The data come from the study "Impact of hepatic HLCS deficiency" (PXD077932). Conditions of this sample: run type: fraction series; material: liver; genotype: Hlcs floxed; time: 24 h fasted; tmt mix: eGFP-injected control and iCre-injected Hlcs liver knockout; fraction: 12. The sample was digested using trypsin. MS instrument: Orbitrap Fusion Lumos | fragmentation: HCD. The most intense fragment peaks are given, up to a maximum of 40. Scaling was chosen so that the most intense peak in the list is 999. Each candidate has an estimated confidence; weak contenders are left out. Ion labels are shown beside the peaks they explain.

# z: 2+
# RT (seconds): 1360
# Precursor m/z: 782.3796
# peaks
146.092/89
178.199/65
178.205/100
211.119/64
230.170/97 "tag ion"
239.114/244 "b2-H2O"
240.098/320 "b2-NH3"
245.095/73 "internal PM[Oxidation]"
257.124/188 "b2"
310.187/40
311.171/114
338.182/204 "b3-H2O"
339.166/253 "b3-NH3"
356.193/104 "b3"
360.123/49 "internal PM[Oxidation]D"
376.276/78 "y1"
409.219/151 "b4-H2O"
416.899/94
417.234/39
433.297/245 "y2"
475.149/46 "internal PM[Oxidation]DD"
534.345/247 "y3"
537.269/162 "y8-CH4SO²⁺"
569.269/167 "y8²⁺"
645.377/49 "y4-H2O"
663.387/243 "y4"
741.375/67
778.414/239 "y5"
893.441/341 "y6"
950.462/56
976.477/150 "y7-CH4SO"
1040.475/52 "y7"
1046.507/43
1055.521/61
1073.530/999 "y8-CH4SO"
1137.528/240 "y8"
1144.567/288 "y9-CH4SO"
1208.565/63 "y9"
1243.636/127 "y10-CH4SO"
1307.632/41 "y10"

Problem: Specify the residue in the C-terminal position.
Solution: Lysine, symbol K.

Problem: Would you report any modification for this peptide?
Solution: Yes: oxidation on M6 and a TMT 6/10/11-plex tag on K12.

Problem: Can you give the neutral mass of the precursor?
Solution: 1562.745 Da, found by subtracting 1.00728 from the m/z and multiplying the difference by 2.

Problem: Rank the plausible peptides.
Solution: QQVAPM[Oxidation]DDETGK[TMT6plex] 99%

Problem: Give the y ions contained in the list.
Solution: y1, y2, y3, y4, y5, y6, y7, y8, y9 and y10.

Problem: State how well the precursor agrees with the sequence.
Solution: With a calculated m/z of 782.3797, the error comes to -0.2 ppm.